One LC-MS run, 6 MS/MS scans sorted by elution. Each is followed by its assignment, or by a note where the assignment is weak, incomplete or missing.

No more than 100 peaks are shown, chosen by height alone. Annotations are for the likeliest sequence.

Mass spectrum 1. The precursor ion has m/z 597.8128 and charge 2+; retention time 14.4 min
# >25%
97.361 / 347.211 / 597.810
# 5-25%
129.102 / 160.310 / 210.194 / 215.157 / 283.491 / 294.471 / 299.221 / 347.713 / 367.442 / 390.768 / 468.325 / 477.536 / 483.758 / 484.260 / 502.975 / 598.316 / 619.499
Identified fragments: nothing assigned
Candidate peptides: no reliable match

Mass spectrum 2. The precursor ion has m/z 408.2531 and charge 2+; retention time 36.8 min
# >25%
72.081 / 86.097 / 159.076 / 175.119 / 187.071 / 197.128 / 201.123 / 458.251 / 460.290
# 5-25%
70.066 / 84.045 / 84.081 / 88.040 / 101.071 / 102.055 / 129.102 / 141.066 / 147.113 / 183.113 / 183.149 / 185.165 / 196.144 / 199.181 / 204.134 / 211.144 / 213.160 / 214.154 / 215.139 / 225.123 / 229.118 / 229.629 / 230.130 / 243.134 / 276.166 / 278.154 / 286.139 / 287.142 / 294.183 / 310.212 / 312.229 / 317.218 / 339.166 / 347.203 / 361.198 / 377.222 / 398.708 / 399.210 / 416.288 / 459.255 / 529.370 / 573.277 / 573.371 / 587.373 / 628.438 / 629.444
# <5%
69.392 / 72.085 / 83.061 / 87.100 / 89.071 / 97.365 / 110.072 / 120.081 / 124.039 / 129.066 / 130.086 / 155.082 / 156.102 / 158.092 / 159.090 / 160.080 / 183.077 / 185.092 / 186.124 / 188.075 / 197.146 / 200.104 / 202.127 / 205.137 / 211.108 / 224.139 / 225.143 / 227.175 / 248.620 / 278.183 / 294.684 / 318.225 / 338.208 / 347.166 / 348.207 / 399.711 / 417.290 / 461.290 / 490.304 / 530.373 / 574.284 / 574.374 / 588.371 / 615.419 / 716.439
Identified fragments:
175.119,y1+ +R
276.166,y2+ +T
347.203,y3+ +A
460.290,y4+ +L
573.371,y5+ +I
243.134,b2+ +EL
158.092,y1-NH3+
278.183,y5-H2O++
225.123,b2-H2O+
338.208,b3-H2O+
102.055,a1+
215.139,a2+
84.045,E-H2O immonium
86.097,L/I immonium
87.100,L/I immonium isotope
348.207,y3+ isotope
461.290,y4+ isotope
574.374,y5+ isotope
Candidate peptides:
1) ELILATR (strong)
Matched intensity: 28% | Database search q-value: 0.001 | Taxon: Paracoccus denitrificans

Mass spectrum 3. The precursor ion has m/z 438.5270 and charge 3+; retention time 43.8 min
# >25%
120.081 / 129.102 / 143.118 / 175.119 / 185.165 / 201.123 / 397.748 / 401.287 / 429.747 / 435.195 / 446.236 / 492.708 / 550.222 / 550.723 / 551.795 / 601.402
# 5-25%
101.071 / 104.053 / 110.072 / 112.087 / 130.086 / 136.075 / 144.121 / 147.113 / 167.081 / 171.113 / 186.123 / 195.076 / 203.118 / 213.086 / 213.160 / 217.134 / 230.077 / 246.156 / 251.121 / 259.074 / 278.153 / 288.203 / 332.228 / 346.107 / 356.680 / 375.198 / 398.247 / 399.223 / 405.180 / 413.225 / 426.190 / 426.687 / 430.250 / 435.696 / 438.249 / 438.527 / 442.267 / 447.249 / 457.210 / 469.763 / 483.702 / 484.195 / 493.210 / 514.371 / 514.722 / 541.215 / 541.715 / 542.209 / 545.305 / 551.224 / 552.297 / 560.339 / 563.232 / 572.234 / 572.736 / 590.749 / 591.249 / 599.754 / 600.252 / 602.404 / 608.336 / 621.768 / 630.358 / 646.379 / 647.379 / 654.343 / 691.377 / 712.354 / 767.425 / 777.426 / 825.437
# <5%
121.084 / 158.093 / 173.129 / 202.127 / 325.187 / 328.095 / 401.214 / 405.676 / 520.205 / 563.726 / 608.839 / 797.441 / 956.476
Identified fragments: nothing assigned
Candidate peptides: unidentified
Several fragments fit a peptide of similar m/z: AKEIPDLVAEAR, charge 3, m/z 437.91; its peaks: y1+ 175.119, y2+ 246.156, y3+ 375.198, b4+ 442.267, y4+ 446.236, y5+ 545.305, b6+ 654.343, b7+ 767.425

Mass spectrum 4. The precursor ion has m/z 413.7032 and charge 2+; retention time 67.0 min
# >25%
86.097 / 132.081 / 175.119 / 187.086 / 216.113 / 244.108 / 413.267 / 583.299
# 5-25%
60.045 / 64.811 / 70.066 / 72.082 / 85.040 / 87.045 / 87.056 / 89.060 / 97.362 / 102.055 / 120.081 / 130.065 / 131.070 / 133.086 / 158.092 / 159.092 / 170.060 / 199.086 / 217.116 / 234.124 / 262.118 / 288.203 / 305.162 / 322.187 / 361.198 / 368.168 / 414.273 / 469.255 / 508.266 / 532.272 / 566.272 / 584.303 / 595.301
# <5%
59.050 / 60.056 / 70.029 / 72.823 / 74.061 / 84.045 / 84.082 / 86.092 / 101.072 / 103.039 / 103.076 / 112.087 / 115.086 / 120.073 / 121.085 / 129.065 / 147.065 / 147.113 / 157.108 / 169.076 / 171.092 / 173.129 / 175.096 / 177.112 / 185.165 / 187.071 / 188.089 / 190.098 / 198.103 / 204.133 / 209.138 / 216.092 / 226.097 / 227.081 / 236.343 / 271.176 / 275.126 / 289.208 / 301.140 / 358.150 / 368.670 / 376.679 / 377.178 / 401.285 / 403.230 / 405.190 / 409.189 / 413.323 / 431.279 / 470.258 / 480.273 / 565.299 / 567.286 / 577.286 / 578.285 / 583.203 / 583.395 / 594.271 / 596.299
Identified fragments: nothing assigned
Candidate peptides: not identified

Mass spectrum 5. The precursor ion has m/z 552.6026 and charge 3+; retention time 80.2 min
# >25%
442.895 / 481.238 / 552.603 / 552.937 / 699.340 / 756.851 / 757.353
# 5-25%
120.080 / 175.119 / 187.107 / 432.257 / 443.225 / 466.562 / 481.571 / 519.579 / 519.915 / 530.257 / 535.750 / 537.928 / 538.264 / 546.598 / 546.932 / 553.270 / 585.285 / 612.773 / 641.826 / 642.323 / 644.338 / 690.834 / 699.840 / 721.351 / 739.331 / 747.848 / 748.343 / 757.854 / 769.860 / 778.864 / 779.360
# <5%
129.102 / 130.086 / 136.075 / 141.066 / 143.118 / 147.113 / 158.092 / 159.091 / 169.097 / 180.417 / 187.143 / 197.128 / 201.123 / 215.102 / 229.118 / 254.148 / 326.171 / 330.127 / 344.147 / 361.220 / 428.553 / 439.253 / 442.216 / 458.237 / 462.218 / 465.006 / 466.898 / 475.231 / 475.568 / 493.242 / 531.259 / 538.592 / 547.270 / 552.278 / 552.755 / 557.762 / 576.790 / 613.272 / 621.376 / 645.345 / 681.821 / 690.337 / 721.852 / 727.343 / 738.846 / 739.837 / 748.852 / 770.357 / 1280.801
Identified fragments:
175.119,y1+ +R
493.242,y8++
442.895,y11+++ +LDL
721.351,y12++ +D
481.238,y12+++
778.864,y13++ +D
519.579,y13+++
215.102,b2+ +VD
330.127,b3+ +D
530.257,b9++
158.092,y1-NH3+
769.860,y13-H2O++
187.107,a2+
546.598,precursor-H2O+++
552.603,precursor+++
344.147,internal-DDL
136.075,Y immonium
443.225,y11+++ isotope
481.571,y12+++ isotope
519.915,y13+++ isotope
546.932,precursor-H2O+++ isotope
547.270,precursor-H2O+++ 2nd isotope
552.937,precursor+++ isotope
553.270,precursor+++ 2nd isotope
721.852,y12++ isotope
770.357,y13-H2O++ isotope
779.360,y13++ isotope
Candidate peptides:
1) VDDLDLTRMMYAGR (weak)

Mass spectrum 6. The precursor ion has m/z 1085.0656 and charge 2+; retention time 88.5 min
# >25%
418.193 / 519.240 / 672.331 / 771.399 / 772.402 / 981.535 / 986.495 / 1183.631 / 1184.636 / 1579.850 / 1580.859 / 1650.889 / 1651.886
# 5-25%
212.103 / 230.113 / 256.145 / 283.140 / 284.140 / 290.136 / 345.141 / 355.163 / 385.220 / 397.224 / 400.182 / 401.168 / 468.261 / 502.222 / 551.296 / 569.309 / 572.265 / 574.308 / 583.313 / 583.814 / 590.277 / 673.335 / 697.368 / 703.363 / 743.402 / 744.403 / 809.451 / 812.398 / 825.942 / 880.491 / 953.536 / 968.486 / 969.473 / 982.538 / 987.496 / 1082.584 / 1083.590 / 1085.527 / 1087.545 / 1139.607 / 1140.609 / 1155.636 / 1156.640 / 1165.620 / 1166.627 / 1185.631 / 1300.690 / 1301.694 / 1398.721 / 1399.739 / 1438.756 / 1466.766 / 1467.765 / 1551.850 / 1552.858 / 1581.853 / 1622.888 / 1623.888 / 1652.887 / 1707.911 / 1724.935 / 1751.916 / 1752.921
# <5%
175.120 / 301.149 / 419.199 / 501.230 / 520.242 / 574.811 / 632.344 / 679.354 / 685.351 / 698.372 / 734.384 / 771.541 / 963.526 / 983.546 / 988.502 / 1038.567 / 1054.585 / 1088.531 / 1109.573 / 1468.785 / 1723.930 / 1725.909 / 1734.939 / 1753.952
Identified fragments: nothing assigned
Candidate peptides: not identified

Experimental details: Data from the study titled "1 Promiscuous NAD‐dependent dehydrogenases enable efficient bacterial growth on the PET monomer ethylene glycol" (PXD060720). The analysed material came from Paracoccus denitrificans SD1. Recorded for this sample: material: cells. Digestion enzyme: trypsin. For these measurements the instrument was Orbitrap Exploris 480 and fragmentation was done by HCD.